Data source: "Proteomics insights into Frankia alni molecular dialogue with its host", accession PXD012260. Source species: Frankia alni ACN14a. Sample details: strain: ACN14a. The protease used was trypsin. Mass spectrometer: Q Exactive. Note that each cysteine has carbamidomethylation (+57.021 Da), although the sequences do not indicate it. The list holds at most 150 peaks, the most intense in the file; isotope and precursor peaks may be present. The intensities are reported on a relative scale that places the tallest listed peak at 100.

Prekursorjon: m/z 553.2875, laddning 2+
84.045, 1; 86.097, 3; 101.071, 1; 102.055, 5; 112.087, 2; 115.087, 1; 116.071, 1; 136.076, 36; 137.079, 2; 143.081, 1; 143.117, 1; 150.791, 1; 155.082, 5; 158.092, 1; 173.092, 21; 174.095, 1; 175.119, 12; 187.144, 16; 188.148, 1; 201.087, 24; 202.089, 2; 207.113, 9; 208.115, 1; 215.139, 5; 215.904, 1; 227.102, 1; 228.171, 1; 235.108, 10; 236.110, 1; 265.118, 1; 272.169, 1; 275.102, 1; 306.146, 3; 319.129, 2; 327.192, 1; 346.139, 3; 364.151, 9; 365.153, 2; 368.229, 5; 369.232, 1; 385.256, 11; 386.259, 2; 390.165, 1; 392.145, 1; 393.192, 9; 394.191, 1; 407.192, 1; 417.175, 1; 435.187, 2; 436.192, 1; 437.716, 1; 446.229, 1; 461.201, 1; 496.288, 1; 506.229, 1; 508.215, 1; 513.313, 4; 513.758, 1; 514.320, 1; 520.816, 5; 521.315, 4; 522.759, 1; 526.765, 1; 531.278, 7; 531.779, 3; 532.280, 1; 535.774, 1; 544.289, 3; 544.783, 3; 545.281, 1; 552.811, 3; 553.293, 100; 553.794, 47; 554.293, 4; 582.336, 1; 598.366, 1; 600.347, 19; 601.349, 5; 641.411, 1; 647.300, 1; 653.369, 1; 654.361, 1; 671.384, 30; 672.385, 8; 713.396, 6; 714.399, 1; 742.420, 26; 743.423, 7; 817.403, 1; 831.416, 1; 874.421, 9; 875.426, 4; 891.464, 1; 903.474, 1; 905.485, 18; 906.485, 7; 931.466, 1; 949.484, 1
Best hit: AEYAASQPLR (99%)
Modified residues: none
Mass error: +3.7 ppm
Intensity explained: 53%
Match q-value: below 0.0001
Order taken from the database: A1-E2, P8-L9
Fragment assignments: 175.12 -> y(1); 385.26 -> y(3); 513.31 -> y(4); 600.35 -> y(5); 671.38 -> y(6); 742.42 -> y(7); 905.49 -> y(8); 201.09 -> b(2); 364.15 -> b(3); 435.19 -> b(4); 506.23 -> b(5); 158.09 -> y(1)-NH3; 368.23 -> y(3)-NH3; 496.29 -> y(4)-NH3; 582.34 -> y(5)-H2O; 653.37 -> y(6)-H2O; 654.36 -> y(6)-NH3; 327.19 -> y(6)-H2O(2+); 346.14 -> b(3)-H2O; 417.18 -> b(4)-H2O; 173.09 -> a(2); 407.19 -> a(4); 115.09 -> int. AA-CO; 143.08 -> int. AA; 207.11 -> int. YA-CO; 235.11 -> int. YA; 306.15 -> int. YAA; 84.05 -> imm(E-H2O); 86.10 -> imm(L/I); 101.07 -> imm(Q); 102.06 -> imm(E); 112.09 -> imm(R-NH3); 136.08 -> imm(Y); 137.08 -> imm(Y) iso1; 174.10 -> a(2) iso1; 202.09 -> b(2) iso1; 208.12 -> int. YA-CO iso1; 236.11 -> int. YA iso1; 365.15 -> b(3) iso1; 369.23 -> y(3)-NH3 iso1; 386.26 -> y(3) iso1; 436.19 -> b(4) iso1; 514.32 -> y(4) iso1; 601.35 -> y(5) iso1; 672.39 -> y(6) iso1; 743.42 -> y(7) iso1; 906.49 -> y(8) iso1
Probably mixed in: TLGGIRDMSR (2+), giving 215.14 -> b(2); 393.19 -> y(3); 508.22 -> y(4); 598.37 -> b(6); 713.40 -> b(7); 931.47 -> b(9)